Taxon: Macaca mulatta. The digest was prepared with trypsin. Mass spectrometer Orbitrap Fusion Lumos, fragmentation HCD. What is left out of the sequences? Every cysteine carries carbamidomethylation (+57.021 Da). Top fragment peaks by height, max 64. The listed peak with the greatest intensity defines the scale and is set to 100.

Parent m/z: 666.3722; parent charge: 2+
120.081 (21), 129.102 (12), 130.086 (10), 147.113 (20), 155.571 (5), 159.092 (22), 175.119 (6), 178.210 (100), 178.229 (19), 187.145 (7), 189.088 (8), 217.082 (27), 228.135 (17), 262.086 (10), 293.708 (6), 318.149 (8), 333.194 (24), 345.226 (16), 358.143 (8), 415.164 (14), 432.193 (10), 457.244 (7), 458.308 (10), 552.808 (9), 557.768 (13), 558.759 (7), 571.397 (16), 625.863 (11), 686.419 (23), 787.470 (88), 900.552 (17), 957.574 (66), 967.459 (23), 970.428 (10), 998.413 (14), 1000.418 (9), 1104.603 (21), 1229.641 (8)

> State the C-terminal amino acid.
Arginine (R)

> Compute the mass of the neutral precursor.
With 1.00728 as the proton mass, (m/z − 1.00728) × 2 = 1330.730 Da.

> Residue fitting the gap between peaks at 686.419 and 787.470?
The step is 101.051; threonine (T) has residue mass 101.048 and matches it.

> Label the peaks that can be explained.
* 175.12 = y1
* 345.23 = y3
* 458.31 = y4
* 571.40 = y5
* 686.42 = y6
* 787.47 = y7
* 900.55 = y8
* 957.57 = y9
* 1104.60 = y10
* 552.81 = y10++
* 228.14 = b2
* 432.19 = b4
* 358.14 = b3-NH3
* 415.16 = b4-NH3
* 189.09 = int TD-CO
* 217.08 = int TD
* 262.09 = int NM[Oxidation]
* 318.15 = int M[Oxidation]GI

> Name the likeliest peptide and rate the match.
LNM[Oxidation]GITDLLGLR (prob. 0.99)

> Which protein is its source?
Complement C4-B preproprotein (C4B, H9YW54), residues 326 to 337 (not unique: other genes encoding it, 2).